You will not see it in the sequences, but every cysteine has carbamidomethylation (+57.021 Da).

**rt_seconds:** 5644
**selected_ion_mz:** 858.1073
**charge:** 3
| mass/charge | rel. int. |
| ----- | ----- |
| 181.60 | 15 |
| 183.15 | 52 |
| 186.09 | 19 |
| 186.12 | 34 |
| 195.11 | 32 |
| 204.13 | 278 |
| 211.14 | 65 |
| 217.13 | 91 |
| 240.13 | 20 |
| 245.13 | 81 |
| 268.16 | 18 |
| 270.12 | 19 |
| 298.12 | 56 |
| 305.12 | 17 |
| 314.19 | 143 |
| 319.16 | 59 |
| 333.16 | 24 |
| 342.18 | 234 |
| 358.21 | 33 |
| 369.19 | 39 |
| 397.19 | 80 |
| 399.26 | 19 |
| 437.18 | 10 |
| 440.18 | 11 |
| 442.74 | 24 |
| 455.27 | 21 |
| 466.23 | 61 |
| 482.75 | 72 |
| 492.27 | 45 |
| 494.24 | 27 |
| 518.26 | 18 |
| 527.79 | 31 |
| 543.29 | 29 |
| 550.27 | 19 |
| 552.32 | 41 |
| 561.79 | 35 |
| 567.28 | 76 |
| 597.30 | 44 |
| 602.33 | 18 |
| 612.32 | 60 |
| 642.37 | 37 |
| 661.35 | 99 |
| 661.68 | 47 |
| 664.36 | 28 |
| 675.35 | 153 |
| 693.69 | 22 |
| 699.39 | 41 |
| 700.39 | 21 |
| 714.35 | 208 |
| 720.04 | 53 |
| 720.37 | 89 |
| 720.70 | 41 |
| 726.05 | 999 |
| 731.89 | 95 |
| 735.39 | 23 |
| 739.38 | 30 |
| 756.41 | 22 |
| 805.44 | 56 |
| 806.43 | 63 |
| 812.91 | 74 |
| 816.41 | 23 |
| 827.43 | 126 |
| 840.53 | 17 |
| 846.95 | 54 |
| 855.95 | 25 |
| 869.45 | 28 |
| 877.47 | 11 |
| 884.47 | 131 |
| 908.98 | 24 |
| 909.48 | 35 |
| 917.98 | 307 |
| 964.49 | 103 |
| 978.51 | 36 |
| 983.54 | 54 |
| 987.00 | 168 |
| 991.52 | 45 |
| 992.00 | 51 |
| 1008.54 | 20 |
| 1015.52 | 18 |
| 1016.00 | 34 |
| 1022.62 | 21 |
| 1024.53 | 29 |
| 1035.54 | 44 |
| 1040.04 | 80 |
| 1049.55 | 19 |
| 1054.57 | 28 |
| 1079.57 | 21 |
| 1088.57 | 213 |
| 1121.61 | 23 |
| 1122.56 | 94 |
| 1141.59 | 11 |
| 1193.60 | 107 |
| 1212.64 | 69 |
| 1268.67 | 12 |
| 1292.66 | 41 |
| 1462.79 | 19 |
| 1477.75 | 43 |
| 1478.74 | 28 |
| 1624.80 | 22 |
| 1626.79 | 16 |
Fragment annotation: 186.12 [y2-H2O] | 204.13 [y2] | 270.12 [a2] | 298.12 [b2] | 319.16 [y3] | 333.16 [internal FGQ] | 342.18 [internal PPF] | 358.21 [internal FPL] | 369.19 [a3] | 397.19 [b3] | 455.27 [internal PFPL] | 466.23 [y4] | 482.75 [y8(2+)] | 494.24 [b4] | 518.26 [y9(2+)] | 543.29 [internal PLFGQ] | 552.32 [internal PPFPL] | 561.79 [y10(2+)] | 567.28 [y5] | 597.30 [y11(2+)] | 602.33 [internal PFPLF] | 642.37 [internal PLFGQV] | 714.35 [y6] | 726.05 [y20(3+)] | 739.38 [y14(2+)] | 812.91 [y15(2+)] | 827.43 [y7] | 869.45 [y16(2+)] | 908.98 [y17-H2O(2+)] | 909.48 [y17-H2O(2+) isotope] | 917.98 [y17(2+)] | 964.49 [y8] | 991.52 [y18(2+)] | 1035.54 [y9] | 1040.04 [y19(2+)] | 1079.57 [y20-H2O(2+)] | 1088.57 [y20(2+)] | 1122.56 [y10] | 1193.60 [y11] | 1292.66 [y12] | 1477.75 [y14] | 1624.80 [y15]
Best hit: [Gln->pyro-Glu]-QWVPPFPLFGQVASAHIFTFDGK (99%)
Calculated mass: 2571.2951 Da
Precursor mass error: +1.9 ppm
Explained intensity: 61%
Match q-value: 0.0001
Measured neutral mass: 2571.300 Da
Stretches of unproven order: Q1-W2, G10-Q11, G22-K23

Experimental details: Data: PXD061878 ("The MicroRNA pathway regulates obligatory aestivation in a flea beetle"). This one is from Psylliodes chrysocephalus. Experimental condition: material: whole body, adult females (pool of 4). The peptides result from digestion with trypsin. Mass spectrometer: Q Exactive. Fragmentation method: HCD.